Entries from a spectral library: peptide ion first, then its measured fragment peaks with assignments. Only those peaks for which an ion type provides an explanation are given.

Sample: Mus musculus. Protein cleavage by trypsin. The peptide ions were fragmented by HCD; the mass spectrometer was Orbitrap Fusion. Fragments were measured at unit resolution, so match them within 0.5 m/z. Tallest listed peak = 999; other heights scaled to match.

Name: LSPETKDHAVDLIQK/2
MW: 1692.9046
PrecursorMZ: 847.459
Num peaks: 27
129.11 114 y(1)-H2O
147.12 66 y(1)
201.14 50 b(2)
257.17 91 y(2)-H2O
258.12 147 y(2)-NH3
275.21 155 y(2)
388.32 52 y(3)
501.36 128 y(4)
616.35 81 y(5)
634.43 94 y(11)^2
747.64 999 y(13)^2
791.12 201 y(14)^2
838.72 319 prec-H2O^2
923.59 108 y(8)
924.47 58 y(8)+i
1021.53 34 y(9)-NH3
1038.62 95 y(9)
1039.59 74 y(9)+i
1078.57 60 b(10)
1166.66 43 y(10)
1193.62 75 b(11)
1194.58 49 b(11)+i
1267.75 47 y(11)
1306.68 59 b(12)
1307.73 42 b(12)+i
1419.80 104 b(13)
1420.82 48 b(13)+i
How sure: near certain

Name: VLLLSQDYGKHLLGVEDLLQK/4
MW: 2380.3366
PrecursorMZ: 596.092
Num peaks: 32
129.06 185 y(1)-H2O
136.10 128 imm(Y)
147.12 128 y(1)
185.15 999 a(2)
213.16 561 b(2)
258.12 123 y(2)-NH3
275.16 128 y(2)
326.22 88 b(3)
388.27 99 y(3)
465.33 74 y(12)^3
484.13 84 y(13)^3
501.36 133 y(4)
564.69 133 y(10)^2
648.50 243 y(17)^3
686.38 323 y(18)^3
723.95 450 y(19)^3
725.57 196 y(13)^2
745.43 206 y(6)
761.64 189 y(20)^3
807.18 187 y(14)^2
864.73 209 y(15)^2
901.50 400 y(8)
902.53 202 y(8)+i
928.81 151 y(16)^2
972.27 952 y(17)^2
1014.60 239 y(9)
1015.58 130 y(9)+i
1028.84 304 y(18)^2
1127.70 82 y(10)
1128.69 46 y(10)+i
1264.77 68 y(11)
1265.79 46 y(11)+i
How sure: near certain

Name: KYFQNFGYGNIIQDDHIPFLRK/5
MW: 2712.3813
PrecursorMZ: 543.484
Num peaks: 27
120.23 509 imm(F)
129.12 344 y(1)-H2O
136.10 889 imm(Y)
285.17 225 y(2)-H2O
341.23 117 b(5)^2
439.34 126 b(3)
567.24 140 b(4)
635.08 598 y(10)^2
660.49 999 y(5)
661.42 488 y(5)+i
681.19 720 b(5)
691.61 764 y(11)^2
748.22 204 y(12)^2
773.51 130 y(6)
833.74 400 y(14)^2
862.44 164 y(21)^3
910.56 94 y(7)
911.60 57 y(7)+i
943.58 38 y(16)^2
1025.58 62 y(8)
1105.52 53 b(9)
1140.64 76 y(9)
1141.59 69 y(9)+i
1219.63 63 b(10)
1220.55 35 b(10)+i
1268.63 39 y(10)
1269.69 39 y(10)+i
How sure: near certain